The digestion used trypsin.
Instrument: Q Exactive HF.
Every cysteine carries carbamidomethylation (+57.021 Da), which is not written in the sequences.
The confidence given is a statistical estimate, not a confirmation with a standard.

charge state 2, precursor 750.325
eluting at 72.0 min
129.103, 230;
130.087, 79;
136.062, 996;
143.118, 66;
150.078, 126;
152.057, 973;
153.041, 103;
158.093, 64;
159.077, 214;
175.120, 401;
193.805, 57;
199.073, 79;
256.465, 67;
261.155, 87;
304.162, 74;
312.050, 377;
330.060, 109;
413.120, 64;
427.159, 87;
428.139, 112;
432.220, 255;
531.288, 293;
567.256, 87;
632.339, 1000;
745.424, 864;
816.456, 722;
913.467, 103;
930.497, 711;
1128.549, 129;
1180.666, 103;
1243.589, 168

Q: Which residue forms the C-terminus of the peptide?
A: The residue is arginine (R).

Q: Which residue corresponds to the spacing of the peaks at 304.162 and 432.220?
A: It works out to 128.058, which fits glutamine (Q) (residue mass 128.059).

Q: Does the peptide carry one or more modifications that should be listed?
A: Yes, it carries phosphorylation on S4.

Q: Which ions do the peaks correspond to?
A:
  158.09 y(1)-NH3
  159.08 b(2)
  175.12 y(1)
  304.16 y(2)
  432.22 y(3)
  531.29 y(4)
  632.34 y(5)
  745.42 y(6)
  816.46 y(7)
  913.47 y(8)-NH3
  930.50 y(8)
  1128.55 y(10)-H3PO4
  1243.59 y(11)-H3PO4

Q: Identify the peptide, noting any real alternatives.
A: SADS(+79.97)ENALTVQER
Assignment confidence: high